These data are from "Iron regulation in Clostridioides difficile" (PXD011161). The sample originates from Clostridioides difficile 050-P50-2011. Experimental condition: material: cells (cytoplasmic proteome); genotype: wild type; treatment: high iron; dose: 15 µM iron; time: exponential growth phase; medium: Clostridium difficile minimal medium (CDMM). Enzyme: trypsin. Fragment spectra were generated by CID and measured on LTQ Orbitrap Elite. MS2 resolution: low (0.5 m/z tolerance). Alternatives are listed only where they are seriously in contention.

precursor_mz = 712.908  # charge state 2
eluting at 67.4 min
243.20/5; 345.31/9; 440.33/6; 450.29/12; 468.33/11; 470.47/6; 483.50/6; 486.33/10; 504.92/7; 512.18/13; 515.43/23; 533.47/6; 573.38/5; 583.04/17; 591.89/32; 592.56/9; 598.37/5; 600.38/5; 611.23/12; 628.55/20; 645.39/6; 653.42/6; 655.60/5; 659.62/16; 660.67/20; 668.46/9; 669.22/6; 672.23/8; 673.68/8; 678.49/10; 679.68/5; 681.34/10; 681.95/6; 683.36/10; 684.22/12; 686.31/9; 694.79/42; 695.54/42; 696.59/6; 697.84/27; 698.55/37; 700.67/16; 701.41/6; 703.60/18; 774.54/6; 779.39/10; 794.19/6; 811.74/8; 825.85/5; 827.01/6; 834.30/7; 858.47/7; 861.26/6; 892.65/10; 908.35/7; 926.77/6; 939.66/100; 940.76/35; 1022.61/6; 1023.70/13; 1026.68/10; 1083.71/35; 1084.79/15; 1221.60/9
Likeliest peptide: ELVGSPDVIGLVAR
How sure: 0.99
Not ruled out: none found
Modifications: none
Molecular formula: C63H109N17O20
Bond coverage: 8 of 13
Residues the ladder does not order: E1-L2, P6-D7, G10-L11, V12-R14
What each peak is: 939.66 = y9, 698.55 = b7, 1083.71 = y11, 940.76 = y9 iso1, 591.89 = y12²⁺, 515.43 = y5, 628.55 = y6, 583.04 = y12-H2O²⁺, 1084.79 = y11 iso1, 468.33 = b5-H2O, 486.33 = b5, 1026.68 = y10, 779.39 = b8-H2O, 892.65 = b9-H2O, 345.31 = y3, 504.92 = y10-H2O²⁺, 470.47 = y9²⁺, 533.47 = y11-H2O²⁺, 440.33 = y4-H2O, 243.20 = b2